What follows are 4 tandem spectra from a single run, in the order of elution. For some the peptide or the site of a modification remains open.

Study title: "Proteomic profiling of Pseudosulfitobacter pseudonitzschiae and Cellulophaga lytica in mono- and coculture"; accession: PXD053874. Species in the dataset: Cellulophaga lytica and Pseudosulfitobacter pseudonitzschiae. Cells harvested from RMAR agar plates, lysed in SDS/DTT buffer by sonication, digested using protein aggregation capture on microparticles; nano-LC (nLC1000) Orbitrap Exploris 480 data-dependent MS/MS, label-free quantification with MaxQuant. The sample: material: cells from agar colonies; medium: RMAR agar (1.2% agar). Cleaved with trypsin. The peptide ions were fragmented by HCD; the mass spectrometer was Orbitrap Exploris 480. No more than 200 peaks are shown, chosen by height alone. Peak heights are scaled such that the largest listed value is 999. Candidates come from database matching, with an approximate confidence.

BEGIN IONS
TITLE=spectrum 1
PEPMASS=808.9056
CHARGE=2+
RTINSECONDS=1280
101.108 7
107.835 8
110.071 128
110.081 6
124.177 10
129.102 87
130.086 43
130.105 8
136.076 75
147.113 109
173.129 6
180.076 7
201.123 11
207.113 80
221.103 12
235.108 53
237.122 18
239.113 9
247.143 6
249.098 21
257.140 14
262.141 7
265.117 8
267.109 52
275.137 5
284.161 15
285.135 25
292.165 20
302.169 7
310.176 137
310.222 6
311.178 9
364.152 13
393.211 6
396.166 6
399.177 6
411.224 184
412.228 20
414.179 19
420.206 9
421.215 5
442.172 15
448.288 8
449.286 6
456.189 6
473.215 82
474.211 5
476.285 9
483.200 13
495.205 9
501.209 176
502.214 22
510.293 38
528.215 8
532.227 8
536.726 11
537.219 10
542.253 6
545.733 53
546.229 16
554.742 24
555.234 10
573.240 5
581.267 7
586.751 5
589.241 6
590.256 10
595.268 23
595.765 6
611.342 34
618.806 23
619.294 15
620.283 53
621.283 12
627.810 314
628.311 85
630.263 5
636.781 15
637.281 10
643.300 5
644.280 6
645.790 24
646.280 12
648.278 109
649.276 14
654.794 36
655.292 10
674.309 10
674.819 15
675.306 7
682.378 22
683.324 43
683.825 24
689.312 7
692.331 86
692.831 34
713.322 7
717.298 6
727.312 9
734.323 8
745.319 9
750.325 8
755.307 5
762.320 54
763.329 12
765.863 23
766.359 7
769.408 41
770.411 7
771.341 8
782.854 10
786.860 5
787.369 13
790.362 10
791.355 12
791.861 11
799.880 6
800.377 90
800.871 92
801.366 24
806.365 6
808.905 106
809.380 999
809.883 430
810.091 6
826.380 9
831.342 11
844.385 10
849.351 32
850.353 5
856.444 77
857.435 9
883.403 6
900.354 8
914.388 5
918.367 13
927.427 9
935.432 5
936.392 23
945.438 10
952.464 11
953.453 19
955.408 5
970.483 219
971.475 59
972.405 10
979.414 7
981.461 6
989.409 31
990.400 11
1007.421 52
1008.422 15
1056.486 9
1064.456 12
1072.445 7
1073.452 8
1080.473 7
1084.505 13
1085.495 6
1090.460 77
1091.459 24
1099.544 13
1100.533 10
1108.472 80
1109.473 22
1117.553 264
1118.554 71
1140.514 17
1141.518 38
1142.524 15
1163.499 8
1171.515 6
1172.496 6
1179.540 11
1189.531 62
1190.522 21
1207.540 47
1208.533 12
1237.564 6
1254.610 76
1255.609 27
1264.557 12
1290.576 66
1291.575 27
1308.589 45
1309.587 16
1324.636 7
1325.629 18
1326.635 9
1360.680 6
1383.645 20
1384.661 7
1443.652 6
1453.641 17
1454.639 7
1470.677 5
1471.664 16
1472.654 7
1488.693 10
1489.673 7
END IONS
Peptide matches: no confident match

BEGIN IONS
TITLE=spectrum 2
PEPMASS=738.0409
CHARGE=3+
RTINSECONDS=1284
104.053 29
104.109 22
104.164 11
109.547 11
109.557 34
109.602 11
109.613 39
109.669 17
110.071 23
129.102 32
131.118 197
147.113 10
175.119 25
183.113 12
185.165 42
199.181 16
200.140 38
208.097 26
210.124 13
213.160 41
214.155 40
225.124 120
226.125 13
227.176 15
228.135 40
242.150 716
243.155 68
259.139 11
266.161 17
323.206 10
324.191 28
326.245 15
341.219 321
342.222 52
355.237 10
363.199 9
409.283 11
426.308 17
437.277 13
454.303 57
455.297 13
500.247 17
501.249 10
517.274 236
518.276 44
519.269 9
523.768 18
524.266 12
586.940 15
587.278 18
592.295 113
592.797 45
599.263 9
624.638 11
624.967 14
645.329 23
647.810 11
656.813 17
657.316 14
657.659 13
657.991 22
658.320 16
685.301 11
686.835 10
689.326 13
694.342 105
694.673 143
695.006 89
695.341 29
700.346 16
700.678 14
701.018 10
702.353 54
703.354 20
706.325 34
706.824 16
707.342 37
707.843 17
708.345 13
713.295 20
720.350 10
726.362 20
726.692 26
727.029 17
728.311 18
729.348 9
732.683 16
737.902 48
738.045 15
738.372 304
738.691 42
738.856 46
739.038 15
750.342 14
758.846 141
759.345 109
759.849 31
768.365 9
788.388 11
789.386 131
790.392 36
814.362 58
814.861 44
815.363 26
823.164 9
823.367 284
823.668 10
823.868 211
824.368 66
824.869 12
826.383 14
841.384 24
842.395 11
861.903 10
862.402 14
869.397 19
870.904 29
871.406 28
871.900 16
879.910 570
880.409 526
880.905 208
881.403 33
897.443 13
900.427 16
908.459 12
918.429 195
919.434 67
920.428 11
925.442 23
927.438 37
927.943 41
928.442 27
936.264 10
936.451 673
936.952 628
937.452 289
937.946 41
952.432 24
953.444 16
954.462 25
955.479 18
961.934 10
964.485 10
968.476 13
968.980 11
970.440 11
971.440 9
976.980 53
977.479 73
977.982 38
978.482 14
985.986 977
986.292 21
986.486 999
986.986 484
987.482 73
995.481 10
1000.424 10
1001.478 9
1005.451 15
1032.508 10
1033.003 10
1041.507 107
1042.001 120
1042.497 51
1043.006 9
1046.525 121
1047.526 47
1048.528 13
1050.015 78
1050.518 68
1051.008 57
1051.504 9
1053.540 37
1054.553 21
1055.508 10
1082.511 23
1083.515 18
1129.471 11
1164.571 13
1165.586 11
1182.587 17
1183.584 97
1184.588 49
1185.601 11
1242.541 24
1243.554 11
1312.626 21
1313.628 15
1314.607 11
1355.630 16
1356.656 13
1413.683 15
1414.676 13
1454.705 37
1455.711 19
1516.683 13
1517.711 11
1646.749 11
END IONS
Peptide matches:
#1 IQVILECTEHKESGQPGTSR - strong, 90%
From protein: Large ribosomal subunit protein bL33 (rpmG, F0R9J3)
Protein's organism: Cellulophaga lytica
Peaks accounted for:
986.486  y18++ iso1
985.986  y18++
242.150  b2+
936.451  y17++
936.952  y17++ iso1
879.910  y16++
880.409  y16++ iso1
986.986  y18++ iso2
341.219  b3+
937.452  y17++ iso2
823.367  y15++
517.274  y5+
823.868  y15++ iso1
880.905  y16++ iso2
918.429  y9+
758.846  y14++
789.386  y8+
1046.525  y10+
1042.001  y19-NH3++ iso1
225.124  b2-NH3+
592.295  y11++
759.345  y14++ iso1
1041.507  y19-NH3++
1183.584  y11+
1050.015  y19++
987.482  y18++ iso3
977.479  y18-NH3++
243.155  b2+ iso1
1050.518  y19++ iso1
919.434  y9+ iso1
824.368  y15++ iso2
814.362  y15-H2O++
454.303  b4+
702.353  y7+
976.980  y18-H2O++
342.222  b3+ iso1
1042.497  y19-NH3++ iso2
1184.588  y11+ iso1
1047.526  y10+ iso1
592.797  y11++ iso1
814.861  y15-H2O++ iso1
518.276  y5+ iso1
185.165  int VI-CO
927.943  y17-H2O++ iso1
213.160  int VI
937.946  y17++ iso3
228.135  int QV
214.155  a2+
200.140  int QV-CO
977.982  y18-NH3++ iso1
707.342  y13++
927.438  y17-H2O++
790.392  y8+ iso1
881.403  y16++ iso3
759.849  y14++ iso2
870.904  y16-H2O++
871.406  y16-H2O++ iso1
324.191  b3-NH3+
928.442  y17-H2O++ iso2
815.363  y15-H2O++ iso2
175.119  y1+
110.071  immonium H
645.329  y6+
657.991  y18+++ iso1
1312.626  y12+
703.354  y7+ iso1
523.768  y10++
266.161  int HK
500.247  y5-NH3+
426.308  a4+
656.813  y12++
707.843  y13++ iso1
658.320  y18+++ iso2
900.427  y9-H2O+
871.900  y16-H2O++ iso2
199.181  int IL-CO
700.346  y19+++
1413.683  y13+
738.045  precursor+++
227.176  int IL
326.245  int VIL
1313.628  y12+ iso1
700.678  y19+++ iso1
978.482  y18-NH3++ iso2
657.316  y12++ iso1
624.967  y17+++ iso1
226.125  b2-NH3+ iso1
657.659  y18+++
708.345  y13++ iso2
1048.528  y10+ iso2
1516.683  y14+
1414.676  y13+ iso1
437.277  b4-NH3+
524.266  y10++ iso1
824.869  y15++ iso3
624.638  y17+++
1185.601  y11+ iso2
259.139  y5++
647.810  y12-H2O++
323.206  b3-H2O+
501.249  y5-NH3+ iso1
701.018  y19+++ iso2
1043.006  y19-NH3++ iso3
363.199  y3+

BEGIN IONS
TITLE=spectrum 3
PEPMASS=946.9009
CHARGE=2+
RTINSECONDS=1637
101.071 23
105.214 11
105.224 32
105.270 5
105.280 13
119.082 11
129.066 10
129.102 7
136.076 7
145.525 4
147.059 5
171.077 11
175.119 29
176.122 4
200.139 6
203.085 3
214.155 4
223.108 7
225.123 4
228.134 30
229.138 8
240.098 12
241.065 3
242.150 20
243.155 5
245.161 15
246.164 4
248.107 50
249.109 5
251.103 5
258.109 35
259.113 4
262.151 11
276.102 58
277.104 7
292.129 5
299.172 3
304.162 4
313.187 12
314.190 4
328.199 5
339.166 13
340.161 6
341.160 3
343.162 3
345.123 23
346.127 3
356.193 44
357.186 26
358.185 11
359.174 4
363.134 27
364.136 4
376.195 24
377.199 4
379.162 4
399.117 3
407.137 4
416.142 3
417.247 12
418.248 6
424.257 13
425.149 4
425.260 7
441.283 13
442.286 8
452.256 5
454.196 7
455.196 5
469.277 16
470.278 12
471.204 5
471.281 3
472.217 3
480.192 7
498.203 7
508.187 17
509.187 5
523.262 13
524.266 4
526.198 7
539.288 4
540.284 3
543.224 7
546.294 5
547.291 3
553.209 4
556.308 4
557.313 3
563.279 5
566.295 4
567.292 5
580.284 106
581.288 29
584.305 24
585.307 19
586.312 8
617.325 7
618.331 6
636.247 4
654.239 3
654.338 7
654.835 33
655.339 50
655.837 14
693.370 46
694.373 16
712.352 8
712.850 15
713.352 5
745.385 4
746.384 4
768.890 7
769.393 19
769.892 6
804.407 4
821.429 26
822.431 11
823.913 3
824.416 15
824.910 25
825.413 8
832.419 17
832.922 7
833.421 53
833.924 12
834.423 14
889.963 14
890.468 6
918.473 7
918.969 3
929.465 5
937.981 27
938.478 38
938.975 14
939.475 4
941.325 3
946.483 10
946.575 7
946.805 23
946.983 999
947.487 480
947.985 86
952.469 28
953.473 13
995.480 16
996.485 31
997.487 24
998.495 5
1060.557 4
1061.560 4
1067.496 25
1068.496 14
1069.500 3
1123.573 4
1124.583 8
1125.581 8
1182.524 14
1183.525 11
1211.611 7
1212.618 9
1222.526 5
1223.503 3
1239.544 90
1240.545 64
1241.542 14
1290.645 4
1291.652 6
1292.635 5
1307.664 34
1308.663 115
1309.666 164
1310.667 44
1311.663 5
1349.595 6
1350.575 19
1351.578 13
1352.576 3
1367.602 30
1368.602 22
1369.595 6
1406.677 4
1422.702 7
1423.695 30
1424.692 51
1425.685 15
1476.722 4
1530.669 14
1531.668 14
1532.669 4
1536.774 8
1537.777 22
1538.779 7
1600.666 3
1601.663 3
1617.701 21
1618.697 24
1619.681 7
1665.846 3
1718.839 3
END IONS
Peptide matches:
#1 TC[+71.0371]SYQGDDMQIGFNSR - strong, 90%
From protein: Beta sliding clamp (Celly_3202, F0REK4)
Protein's organism: Cellulophaga lytica
Peaks accounted for:
580.284  y5+
1239.544  y11+
1240.545  y11+ iso1
276.102  b2+
248.107  a2+
693.370  y6+
1367.602  y12+
175.119  y1+
581.288  y5+ iso1
952.469  y8+
363.134  b3+
821.429  y7+
1067.496  y9+
376.195  y3+
1618.697  y14+ iso1
101.071  immonium Q
345.123  b3-H2O+
1368.602  y12+ iso1
1617.701  y14+
1350.575  y12-NH3+
508.187  b4-H2O+
694.373  y6+ iso1
1241.542  y11+ iso2
1182.524  y10+
1530.669  y13+
1531.668  y13+ iso1
1068.496  y9+ iso1
523.262  y4+
953.473  y8+ iso1
1351.578  y12-NH3+ iso1
262.151  y2+
358.185  y3-H2O+
822.431  y7+ iso1
1183.525  y10+ iso1
526.198  b4+
498.203  a4+
136.076  immonium Y
277.104  b2+ iso1
1369.595  y12+ iso2
1349.595  y12-H2O+
249.109  a2+ iso1
1222.526  y11-NH3+
509.187  b4-H2O+ iso1
364.136  b3+ iso1
379.162  int SYQ
804.407  y7-NH3+
1532.669  y13+ iso2
636.247  b5-H2O+
524.266  y4+ iso1
425.149  int C[+71.0371]SY
407.137  int C[+71.0371]SY-H2O
176.122  y1+ iso1
553.209  int C[+71.0371]SYQ
377.199  y3+ iso1
941.325  b8+
299.172  int QIG
1069.500  y9+ iso2
1352.576  y12-NH3+ iso2
346.127  b3-H2O+ iso1
416.142  int QGDD
1600.666  y14-NH3+
1601.663  y14-NH3+ iso1

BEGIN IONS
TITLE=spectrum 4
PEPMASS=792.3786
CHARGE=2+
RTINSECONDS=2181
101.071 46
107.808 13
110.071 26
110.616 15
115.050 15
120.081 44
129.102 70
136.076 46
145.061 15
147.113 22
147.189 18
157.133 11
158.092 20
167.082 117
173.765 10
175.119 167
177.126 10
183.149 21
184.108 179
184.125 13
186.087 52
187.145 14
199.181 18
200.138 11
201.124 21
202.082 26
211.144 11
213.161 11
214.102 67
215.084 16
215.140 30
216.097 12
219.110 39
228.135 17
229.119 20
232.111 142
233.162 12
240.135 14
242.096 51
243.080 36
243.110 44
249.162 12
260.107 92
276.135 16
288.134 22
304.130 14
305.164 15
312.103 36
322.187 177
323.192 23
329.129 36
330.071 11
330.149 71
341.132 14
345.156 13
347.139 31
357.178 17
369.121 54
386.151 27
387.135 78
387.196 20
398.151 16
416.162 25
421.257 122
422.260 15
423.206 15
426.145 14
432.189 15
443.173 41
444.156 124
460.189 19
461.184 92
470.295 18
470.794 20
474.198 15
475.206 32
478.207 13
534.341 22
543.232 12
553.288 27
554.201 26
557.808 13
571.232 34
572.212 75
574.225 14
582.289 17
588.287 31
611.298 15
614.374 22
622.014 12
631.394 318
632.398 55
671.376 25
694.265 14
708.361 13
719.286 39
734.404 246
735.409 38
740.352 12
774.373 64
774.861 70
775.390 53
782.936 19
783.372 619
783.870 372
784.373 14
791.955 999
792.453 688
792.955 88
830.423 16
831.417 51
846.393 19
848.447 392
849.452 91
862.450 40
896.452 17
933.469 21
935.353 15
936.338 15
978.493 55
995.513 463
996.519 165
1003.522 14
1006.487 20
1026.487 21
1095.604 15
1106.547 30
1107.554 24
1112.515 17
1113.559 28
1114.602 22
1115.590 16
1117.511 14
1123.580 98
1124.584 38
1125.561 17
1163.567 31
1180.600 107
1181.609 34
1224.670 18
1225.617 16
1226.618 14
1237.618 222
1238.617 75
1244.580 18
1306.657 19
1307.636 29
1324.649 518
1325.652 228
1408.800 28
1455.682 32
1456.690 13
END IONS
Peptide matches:
#1 QMSGGQFNCPIVFR - strong, 90%
From protein: Pyruvate dehydrogenase (Acetyl-transferring) (Celly_1956, F0RD77)
Protein's organism: Cellulophaga lytica
Peaks accounted for:
783.372  precursor-H2O++
1324.649  y12+
995.513  y8+
848.447  y7+
783.870  precursor-H2O++ iso1
631.394  y5+
734.404  y6+
1325.652  y12+ iso1
1237.618  y11+
322.187  y2+
175.119  y1+
996.519  y8+ iso1
232.111  a2+
444.156  b5-NH3+
421.257  y3+
1180.600  y10+
1123.580  y9+
260.107  b2+
461.184  b5+
849.452  y7+ iso1
387.135  b4-NH3+
572.212  b6-NH3+
1238.617  y11+ iso1
632.398  y5+ iso1
978.493  y8-NH3+
186.087  int GQ
242.096  b2-H2O+
831.417  y7-NH3+
101.071  a1+
243.110  int GGQ
120.081  immonium F
443.173  b5-H2O+
719.286  b7-NH3+
735.409  y6+ iso1
1124.584  y9+ iso1
329.129  b3-H2O+
243.080  b2-NH3+
571.232  b6-H2O+
1181.609  y10+ iso1
1455.682  y13+
347.139  b3+
1163.567  y10-NH3+
1106.547  y9-NH3+
386.151  b4-H2O+
202.082  int SGG
1107.554  y9-NH3+ iso1
323.192  y2+ iso1
614.374  y5-NH3+
534.341  y4+
183.149  int PI-CO
158.092  y1-NH3+
582.289  y10-NH3++
276.135  int QF
936.338  b9-NH3+
305.164  y2-NH3+
145.061  int SG
935.353  b9-H2O+
115.050  int GG
422.260  y3+ iso1
784.373  precursor-H2O++ iso2
1456.690  y13+ iso1
211.144  int PI
213.161  int IV